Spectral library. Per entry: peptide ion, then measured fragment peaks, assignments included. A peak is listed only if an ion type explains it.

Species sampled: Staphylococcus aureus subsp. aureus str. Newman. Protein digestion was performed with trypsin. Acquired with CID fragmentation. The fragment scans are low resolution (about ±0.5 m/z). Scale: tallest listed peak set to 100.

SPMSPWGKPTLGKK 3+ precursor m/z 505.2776
185.2 5 b2
298.1 4 b3-H2O
403.2 6 b4
476.4 73 y13+++
556.5 33 y10++
600.0 54 y11++
643.4 11 y6
644.5 3 y6 isotope
656.6 14 y12-H2O++
665.6 100 y12++
Chance of being right: 99%

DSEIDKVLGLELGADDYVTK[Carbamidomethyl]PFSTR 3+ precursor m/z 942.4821
578.6 16 y9++
607.4 100 y5
608.4 41 y5 isotope
757.7 16 y13++
787.5 22 b7
792.5 19 y6
793.5 12 y6 isotope
814.4 12 y14++
893.6 50 y7
894.5 26 y7 isotope
900.6 16 b8
901.7 12 b8 isotope
963.9 21 y17++
992.4 39 y8
993.5 17 y8 isotope
1020.5 33 y18++
1070.8 21 b10
1134.0 22 y20++
1191.1 13 y21++
1456.9 12 y12
Chance of being right: 85%